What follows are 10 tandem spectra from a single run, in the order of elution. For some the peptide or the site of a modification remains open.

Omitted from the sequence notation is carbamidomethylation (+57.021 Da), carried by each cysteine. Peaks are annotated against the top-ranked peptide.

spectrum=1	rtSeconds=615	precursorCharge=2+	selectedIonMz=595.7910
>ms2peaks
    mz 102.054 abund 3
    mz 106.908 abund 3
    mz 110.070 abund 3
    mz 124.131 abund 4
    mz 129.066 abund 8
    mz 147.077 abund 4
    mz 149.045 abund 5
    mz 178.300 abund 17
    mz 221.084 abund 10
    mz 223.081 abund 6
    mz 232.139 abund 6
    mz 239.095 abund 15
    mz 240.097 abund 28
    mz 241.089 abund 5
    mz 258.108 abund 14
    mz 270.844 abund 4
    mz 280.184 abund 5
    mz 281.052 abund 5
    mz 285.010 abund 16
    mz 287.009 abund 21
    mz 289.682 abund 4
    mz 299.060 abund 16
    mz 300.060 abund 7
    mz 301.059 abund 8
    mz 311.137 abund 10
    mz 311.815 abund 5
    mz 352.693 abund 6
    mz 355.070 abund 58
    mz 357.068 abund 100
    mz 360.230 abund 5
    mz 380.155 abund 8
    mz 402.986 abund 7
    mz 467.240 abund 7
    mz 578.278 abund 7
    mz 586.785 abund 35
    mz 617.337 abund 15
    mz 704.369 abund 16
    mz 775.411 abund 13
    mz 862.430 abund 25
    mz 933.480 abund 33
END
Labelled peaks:
232.139	y(2)
360.230	y(3)
617.337	y(6)
704.369	y(7)
352.693	y(7)²⁺
775.411	y(8)
862.430	y(9)
933.480	y(10)
467.240	y(10)²⁺
258.108	b(2)
240.097	b(2)-H2O
311.137	b(3)-H2O
102.054	a(1)
586.785	prec-H2O²⁺
Sequences that fit:
1) EQASASGAQ(deam)KGR - high

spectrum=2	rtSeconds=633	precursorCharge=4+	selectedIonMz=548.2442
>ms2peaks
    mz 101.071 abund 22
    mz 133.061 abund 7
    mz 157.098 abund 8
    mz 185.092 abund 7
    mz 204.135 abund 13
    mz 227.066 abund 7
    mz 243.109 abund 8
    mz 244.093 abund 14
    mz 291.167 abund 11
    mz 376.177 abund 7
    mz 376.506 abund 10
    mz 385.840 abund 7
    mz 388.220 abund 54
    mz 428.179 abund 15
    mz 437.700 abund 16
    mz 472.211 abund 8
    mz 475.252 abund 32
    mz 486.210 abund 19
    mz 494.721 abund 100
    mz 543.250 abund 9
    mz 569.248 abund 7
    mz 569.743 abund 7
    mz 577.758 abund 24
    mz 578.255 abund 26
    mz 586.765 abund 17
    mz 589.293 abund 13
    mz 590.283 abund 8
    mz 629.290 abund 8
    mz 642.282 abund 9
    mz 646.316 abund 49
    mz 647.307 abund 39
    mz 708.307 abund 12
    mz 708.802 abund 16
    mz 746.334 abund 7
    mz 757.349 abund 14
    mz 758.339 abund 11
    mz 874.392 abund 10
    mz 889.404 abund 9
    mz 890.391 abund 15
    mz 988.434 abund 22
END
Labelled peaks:
204.135	y(2)
291.167	y(3)
388.220	y(4)
475.252	y(5)
590.283	y(6)
647.307	y(7)
890.391	y(9)
243.109	b(3)
746.334	b(8)
874.392	b(9)
437.700	b(9)²⁺
988.434	b(10)
494.721	b(10)²⁺
543.250	b(11)²⁺
586.765	b(12)²⁺
708.307	b(14)²⁺
629.290	y(7)-H2O
757.349	y(8)-H2O
758.339	y(8)-NH3
486.210	b(10)-NH3²⁺
577.758	b(12)-H2O²⁺
578.255	b(12)-NH3²⁺
642.282	b(13)-NH3²⁺
157.098	int. PS-CO
185.092	int. PS
244.093	int. QD
428.179	int. PSQD
101.071	immonium Q
708.802	b(14)²⁺+i
Sequences that fit:
1) GGQAHHGTQNPSQDQGN(deam)SPSGK - low
2) GGQAHHGTQNPSQ(deam)DQGNSPSGK - very low
3) GGQAHHGTQNPSQDQ(deam)GNSPSGK - very low
The site of the modification is ambiguous.

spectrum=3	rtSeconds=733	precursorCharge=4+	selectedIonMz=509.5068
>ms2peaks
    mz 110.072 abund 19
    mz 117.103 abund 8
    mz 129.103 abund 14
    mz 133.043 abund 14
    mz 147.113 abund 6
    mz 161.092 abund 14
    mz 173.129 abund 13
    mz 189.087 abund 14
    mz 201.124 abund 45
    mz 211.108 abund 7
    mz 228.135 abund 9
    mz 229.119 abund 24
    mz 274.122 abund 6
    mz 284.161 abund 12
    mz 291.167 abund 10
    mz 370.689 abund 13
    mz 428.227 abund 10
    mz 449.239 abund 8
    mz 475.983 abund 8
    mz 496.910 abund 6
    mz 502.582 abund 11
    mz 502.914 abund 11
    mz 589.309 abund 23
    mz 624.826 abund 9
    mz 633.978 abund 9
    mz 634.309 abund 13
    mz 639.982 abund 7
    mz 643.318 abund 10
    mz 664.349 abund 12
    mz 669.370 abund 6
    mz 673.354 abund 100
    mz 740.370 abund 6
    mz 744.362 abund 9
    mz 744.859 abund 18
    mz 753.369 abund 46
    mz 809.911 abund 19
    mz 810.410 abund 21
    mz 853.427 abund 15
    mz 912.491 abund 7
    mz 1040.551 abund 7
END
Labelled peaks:
147.113	y(1)
291.167	y(3)
428.227	y(4)
669.370	y(6)
912.491	y(8)
1040.551	y(9)
589.309	y(10)²⁺
624.826	y(11)²⁺
673.354	y(12)²⁺
449.239	y(12)³⁺
753.369	y(13)²⁺
502.582	y(13)³⁺
809.911	y(14)²⁺
853.427	y(15)²⁺
229.119	b(2)
740.370	b(13)²⁺
129.103	y(1)-H2O
664.349	y(12)-H2O²⁺
744.362	y(13)-H2O²⁺
744.859	y(13)-NH3²⁺
211.108	b(2)-H2O
201.124	a(2)
161.092	int. TS-CO
189.087	int. TS
274.122	int. LC
110.072	immonium H
133.043	immonium C(cam)
502.914	y(13)³⁺+i
810.410	y(14)²⁺+i
Sequences that fit:
1) VQ(deam)TSLCPAHQDKLQHGSK - high

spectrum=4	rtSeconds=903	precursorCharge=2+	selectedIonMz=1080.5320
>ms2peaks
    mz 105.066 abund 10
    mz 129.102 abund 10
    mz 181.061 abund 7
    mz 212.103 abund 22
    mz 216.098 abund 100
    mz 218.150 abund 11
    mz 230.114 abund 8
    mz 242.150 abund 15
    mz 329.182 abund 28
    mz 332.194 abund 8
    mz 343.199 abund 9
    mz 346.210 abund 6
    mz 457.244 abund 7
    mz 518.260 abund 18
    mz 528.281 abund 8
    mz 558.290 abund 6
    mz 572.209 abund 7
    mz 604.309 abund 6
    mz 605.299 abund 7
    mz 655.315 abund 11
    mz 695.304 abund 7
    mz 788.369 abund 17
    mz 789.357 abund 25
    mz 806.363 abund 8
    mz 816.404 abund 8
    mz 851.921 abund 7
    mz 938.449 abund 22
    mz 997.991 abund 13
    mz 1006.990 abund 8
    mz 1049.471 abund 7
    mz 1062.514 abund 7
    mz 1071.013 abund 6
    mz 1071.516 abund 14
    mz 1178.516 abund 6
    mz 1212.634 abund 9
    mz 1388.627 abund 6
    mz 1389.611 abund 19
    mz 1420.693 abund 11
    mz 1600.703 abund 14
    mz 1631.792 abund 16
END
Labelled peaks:
218.150	y(2)
332.194	y(3)
518.260	y(5)
655.315	y(6)
938.449	y(8)
1420.693	y(12)
1631.792	y(14)
816.404	y(14)²⁺
851.921	y(15)²⁺
216.098	b(2)
329.182	b(3)
457.244	b(4)
528.281	b(5)
1006.990	b(18)²⁺
129.102	y(1)-H2O
1049.471	y(9)-H2O
1178.516	y(10)-NH3
997.991	b(18)-H2O²⁺
1071.516	prec-NH3²⁺
212.103	int. PN
242.150	int. QI
Sequences that fit:
1) SQIQAPNPKQEPWHGENAK selected as M+1 - very high

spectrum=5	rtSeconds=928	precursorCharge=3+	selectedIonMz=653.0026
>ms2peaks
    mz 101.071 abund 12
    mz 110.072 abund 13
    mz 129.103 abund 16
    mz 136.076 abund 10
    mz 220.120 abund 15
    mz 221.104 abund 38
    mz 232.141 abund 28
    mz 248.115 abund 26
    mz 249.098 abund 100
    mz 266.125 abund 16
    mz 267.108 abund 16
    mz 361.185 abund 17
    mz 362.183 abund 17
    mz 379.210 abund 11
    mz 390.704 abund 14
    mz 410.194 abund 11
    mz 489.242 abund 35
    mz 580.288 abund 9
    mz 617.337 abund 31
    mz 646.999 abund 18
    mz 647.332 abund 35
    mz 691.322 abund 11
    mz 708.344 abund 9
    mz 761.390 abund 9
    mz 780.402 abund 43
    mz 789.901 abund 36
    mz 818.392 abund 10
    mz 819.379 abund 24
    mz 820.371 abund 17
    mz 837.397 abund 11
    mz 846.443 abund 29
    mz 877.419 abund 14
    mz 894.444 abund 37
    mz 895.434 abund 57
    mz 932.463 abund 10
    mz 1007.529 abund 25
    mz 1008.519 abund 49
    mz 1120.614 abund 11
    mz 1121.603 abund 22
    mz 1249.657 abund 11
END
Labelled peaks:
232.141	y(2)
361.185	y(3)
489.242	y(4)
617.337	y(5)
780.402	y(6)
390.704	y(6)²⁺
894.444	y(7)
1007.529	y(8)
1120.614	y(9)
1249.657	y(10)
761.390	y(13)²⁺
789.901	y(14)²⁺
846.443	y(15)²⁺
266.125	b(2)
379.210	b(3)
580.288	b(6)
708.344	b(7)
877.419	y(7)-NH3
248.115	b(2)-H2O
249.098	b(2)-NH3
362.183	b(3)-NH3
691.322	b(7)-NH3
819.379	b(8)-H2O
410.194	b(8)-H2O²⁺
932.463	b(9)-H2O
101.071	a(1)
646.999	prec-H2O³⁺
647.332	prec-NH3³⁺
110.072	immonium H
136.076	immonium Y
Sequences that fit:
1) QHLGGSQQ(deam)LLNYKQEGR - moderate
2) QHLGGSQQLLN(deam)YKQEGR - very low
The site of the modification is ambiguous.

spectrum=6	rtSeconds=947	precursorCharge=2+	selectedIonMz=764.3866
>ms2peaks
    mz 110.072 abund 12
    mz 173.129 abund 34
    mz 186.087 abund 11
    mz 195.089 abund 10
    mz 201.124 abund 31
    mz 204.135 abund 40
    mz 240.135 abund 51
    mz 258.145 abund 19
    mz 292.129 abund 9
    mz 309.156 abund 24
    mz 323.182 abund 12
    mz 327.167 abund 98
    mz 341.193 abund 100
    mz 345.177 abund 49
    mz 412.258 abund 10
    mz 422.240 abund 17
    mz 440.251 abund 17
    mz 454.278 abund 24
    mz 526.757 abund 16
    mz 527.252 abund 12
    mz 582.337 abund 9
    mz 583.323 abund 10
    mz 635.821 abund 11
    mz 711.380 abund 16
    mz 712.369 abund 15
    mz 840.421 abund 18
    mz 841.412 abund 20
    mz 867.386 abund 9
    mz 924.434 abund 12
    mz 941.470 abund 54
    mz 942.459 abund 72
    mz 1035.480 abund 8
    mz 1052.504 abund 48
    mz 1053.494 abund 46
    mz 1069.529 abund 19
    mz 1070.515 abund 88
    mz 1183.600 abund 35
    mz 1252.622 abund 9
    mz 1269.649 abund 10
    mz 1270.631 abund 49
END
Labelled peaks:
204.135	y(2)
341.193	y(3)
454.278	y(4)
583.323	y(5)
712.369	y(6)
841.412	y(7)
942.459	y(8)
1070.515	y(9)
1183.600	y(10)
1270.631	y(11)
635.821	y(11)²⁺
258.145	b(3)
345.177	b(4)
323.182	y(3)-H2O
924.434	y(8)-H2O
1052.504	y(9)-H2O
1053.494	y(9)-NH3
526.757	y(9)-H2O²⁺
527.252	y(9)-NH3²⁺
1252.622	y(11)-H2O
240.135	b(3)-H2O
327.167	b(4)-H2O
440.251	b(5)-H2O
173.129	int. SI-CO
195.089	int. HG
201.124	int. SI
110.072	immonium H
Sequences that fit:
1) GSISIQTEEQ(deam)IHGK - moderate
2) GSISIQ(deam)TEEQIHGK - very low
The site of the modification is ambiguous.

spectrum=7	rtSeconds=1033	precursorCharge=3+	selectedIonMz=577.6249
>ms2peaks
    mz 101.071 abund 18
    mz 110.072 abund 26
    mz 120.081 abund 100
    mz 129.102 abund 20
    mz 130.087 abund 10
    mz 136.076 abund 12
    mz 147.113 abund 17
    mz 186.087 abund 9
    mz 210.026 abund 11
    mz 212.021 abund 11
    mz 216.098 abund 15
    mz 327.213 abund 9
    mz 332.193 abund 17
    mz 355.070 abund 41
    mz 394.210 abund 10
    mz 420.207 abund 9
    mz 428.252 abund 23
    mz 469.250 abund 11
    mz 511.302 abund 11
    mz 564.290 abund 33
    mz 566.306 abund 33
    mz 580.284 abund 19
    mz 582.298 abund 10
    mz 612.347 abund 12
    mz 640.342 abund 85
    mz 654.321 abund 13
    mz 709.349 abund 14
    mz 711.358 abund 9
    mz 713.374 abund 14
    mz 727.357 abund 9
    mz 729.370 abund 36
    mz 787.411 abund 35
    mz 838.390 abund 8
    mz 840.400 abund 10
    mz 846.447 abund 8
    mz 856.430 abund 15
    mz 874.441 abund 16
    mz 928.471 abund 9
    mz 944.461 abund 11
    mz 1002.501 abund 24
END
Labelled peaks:
147.113	y(1)
332.193	y(3)
469.250	y(4)
582.298	y(5)
729.370	y(6)
944.461	y(8)
327.213	b(3)
511.302	b(5)
640.342	b(6)
787.411	b(7)
394.210	b(7)²⁺
874.441	b(8)
1002.501	b(9)
129.102	y(1)-H2O
130.087	y(1)-NH3
840.400	y(7)-NH3
856.430	b(8)-H2O
612.347	a(6)
846.447	a(8)
186.087	int. GQ
216.098	int. SQ
101.071	immonium Q
110.072	immonium H
120.081	immonium F
Sequences that fit:
1) GRLPSEFSQFP(ox)HGQK - low
2) GRLPSEFSQFPH(ox)GQK - very low
The site of the modification is ambiguous.

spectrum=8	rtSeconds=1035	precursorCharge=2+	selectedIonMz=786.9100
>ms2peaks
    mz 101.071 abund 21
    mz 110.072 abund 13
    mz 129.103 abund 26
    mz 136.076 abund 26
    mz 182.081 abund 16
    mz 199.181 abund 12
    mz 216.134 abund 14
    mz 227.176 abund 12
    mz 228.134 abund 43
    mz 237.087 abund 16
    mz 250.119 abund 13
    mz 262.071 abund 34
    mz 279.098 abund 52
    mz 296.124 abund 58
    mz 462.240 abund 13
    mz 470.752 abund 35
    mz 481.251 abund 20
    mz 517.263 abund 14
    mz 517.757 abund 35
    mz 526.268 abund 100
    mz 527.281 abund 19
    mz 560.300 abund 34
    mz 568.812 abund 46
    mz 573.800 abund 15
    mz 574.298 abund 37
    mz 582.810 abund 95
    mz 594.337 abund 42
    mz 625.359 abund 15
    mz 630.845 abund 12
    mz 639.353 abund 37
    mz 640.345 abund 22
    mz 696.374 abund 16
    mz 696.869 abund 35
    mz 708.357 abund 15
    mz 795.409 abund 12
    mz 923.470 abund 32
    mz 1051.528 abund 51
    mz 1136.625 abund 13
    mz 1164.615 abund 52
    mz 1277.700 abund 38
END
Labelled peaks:
182.081	y(1)
296.124	y(2)
216.134	b(2)
481.251	b(4)
594.337	b(5)
795.409	b(8)
923.470	b(9)
462.240	b(9)²⁺
1051.528	b(10)
526.268	b(10)²⁺
1164.615	b(11)
582.810	b(11)²⁺
1277.700	b(12)
639.353	b(12)²⁺
696.374	b(13)²⁺
279.098	y(2)-NH3
517.263	b(10)-H2O²⁺
517.757	b(10)-NH3²⁺
573.800	b(11)-H2O²⁺
574.298	b(11)-NH3²⁺
630.845	b(12)-NH3²⁺
1136.625	a(11)
199.181	int. LL-CO
227.176	int. LL
228.134	int. LN
101.071	immonium Q
110.072	immonium H
136.076	immonium Y
Sequences that fit:
1) SKQHLGGSQQLLNY - very high

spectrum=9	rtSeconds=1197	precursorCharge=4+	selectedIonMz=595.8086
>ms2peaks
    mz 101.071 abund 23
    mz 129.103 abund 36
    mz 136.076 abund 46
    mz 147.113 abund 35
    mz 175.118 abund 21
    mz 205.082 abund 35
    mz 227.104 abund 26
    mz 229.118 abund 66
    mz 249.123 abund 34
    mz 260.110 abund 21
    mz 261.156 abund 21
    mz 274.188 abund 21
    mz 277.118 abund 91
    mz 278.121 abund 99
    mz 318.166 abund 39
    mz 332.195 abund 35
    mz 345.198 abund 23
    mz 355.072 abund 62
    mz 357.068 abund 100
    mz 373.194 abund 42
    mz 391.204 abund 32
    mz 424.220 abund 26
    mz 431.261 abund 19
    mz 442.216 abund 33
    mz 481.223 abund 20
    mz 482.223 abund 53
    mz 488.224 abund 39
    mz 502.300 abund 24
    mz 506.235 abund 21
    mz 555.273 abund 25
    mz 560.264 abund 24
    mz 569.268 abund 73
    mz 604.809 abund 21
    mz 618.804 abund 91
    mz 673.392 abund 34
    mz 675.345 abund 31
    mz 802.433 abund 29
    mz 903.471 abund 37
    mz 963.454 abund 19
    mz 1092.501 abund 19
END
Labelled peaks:
147.113	y(1)
261.156	y(2)
332.195	y(3)
431.261	y(4)
673.392	y(6)
802.433	y(7)
903.471	y(8)
569.268	b(11)²⁺
618.804	b(12)²⁺
675.345	b(13)²⁺
129.103	y(1)-H2O
560.264	b(11)-H2O²⁺
101.071	immonium Q
136.076	immonium Y
Sequences that fit:
1) GRKQGGSQ(deam)SSYVLQTEELVANK - low
2) GRKQ(deam)GGSQSSYVLQTEELVANK - low
The site of the modification is ambiguous.

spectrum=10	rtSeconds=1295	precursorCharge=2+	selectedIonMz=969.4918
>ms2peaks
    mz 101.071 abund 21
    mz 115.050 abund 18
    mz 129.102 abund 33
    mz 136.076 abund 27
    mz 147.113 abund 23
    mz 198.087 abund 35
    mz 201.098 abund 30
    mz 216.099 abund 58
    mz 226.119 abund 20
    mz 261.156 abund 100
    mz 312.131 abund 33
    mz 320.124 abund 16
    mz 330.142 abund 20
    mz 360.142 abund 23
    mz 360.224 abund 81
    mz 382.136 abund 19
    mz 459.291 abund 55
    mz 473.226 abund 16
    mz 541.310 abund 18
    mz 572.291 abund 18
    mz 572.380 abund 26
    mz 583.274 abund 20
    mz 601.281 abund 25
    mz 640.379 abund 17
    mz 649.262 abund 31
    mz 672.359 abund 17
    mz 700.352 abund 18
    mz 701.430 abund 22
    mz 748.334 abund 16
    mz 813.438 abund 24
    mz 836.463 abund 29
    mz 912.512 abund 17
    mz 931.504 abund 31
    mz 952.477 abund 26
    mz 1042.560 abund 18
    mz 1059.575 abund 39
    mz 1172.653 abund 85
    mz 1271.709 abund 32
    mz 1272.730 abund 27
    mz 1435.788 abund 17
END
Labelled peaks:
147.113	y(1)
261.156	y(2)
360.224	y(3)
459.291	y(4)
572.380	y(5)
701.430	y(6)
931.504	y(8)
1059.575	y(9)
1172.653	y(10)
1271.709	y(11)
115.050	b(2)
330.142	b(4)
129.102	y(1)-H2O
813.438	y(7)-NH3
1042.560	y(9)-NH3
312.131	b(4)-H2O
649.262	b(7)-H2O
748.334	b(8)-H2O
198.087	int. SQ-H2O
216.099	int. SQ
360.142	int. TEE
473.226	int. TEEL
101.071	immonium Q
136.076	immonium Y
Sequences that fit:
1) GGSQSSYVLQTEELVVNK - very high

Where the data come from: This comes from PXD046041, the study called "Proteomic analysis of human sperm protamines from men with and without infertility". Sample species: Homo sapiens. Experimental condition: material: sperm; extract: acid-extracted protamines, gel bands of protamine 1 and 2. Digested with trypsin. Data were collected on Orbitrap Fusion Lumos.